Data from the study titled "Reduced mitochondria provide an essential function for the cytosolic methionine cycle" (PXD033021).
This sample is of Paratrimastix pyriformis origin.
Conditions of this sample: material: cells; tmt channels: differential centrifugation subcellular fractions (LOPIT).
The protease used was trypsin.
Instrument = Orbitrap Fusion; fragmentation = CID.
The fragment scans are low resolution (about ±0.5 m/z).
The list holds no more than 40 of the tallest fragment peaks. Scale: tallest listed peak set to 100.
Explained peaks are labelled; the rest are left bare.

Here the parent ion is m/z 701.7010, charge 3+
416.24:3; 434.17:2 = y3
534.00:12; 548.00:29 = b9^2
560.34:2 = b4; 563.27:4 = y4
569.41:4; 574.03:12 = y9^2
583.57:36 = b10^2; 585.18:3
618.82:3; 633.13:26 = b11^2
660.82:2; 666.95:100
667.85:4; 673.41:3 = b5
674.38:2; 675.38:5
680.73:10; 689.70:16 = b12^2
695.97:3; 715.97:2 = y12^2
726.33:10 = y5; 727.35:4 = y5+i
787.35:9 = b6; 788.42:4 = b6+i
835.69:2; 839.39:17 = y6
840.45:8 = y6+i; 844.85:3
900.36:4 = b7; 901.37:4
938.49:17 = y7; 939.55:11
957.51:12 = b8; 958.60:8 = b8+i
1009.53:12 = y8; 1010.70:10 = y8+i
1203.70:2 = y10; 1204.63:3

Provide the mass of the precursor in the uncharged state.
Neutral mass: 2102.081 Da; formula: (m/z − 1.00728) × 3.

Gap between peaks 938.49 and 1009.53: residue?
The match is alanine (A): gap 71.04, residue mass 71.04.

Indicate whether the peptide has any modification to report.
Yes, it has a TMT 6/10/11-plex tag on the N-terminus and carbamidomethylation on C15.

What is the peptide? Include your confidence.
1) [TMT6plex]-ADSGINIGHAVIYEC[Carbamidomethyl]VR | 99%

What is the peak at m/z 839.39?
What appears at m/z 839.39 is y6, namely the last 6 residues (IYECVR), charge 1+.

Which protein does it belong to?
AP-4 complex subunit epsilon (PAPYR_6593, A0ABQ8ULY5), residues 397 to 413.